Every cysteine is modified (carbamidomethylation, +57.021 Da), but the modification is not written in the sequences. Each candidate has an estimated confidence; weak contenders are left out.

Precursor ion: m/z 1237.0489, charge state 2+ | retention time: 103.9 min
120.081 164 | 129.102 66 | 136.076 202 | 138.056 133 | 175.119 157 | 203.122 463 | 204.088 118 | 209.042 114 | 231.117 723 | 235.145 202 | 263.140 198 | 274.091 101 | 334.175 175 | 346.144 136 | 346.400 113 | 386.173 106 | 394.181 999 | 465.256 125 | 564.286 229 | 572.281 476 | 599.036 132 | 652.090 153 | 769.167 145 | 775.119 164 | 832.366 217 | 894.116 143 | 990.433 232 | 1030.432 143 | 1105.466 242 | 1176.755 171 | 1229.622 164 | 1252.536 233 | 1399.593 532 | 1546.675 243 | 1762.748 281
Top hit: MVYVAFSEFFFDSAMESYFR (high)
Elemental formula: C118H157N23O32S2; Monoisotopic mass: 2472.0806 Da; Precursor error: +1.1 ppm; Cleavages seen: 12 of 19; Source protein: Phospholipid transfer protein (PLTP, P55058); Location: 263-282; Organism: Homo sapiens; Precursor neutral mass: 2472.083 Da; Order not fixed by the main ion series: M1-V2, V4-A5, S7-E8, S13-A14, M15-E16, S17-F19
Fragment ions:
120.081,immonium F
136.076,immonium Y
175.119,y1+
203.122,a2+
231.117,b2+
235.145,int VY-CO
263.140,int VY
334.175,int YVA
394.181,b3+
564.286,b5+
572.281,y4+
832.366,y6+
990.433,y8+
1105.466,y9+
1252.536,y10+
1399.593,y11+
1546.675,y12+
1762.748,y14+

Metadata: This sample is of Homo sapiens origin. Recorded for this sample: method: LC-MS/MS Q Exactive. Proteolytic enzyme: trypsin. Fragmentation was done with HCD.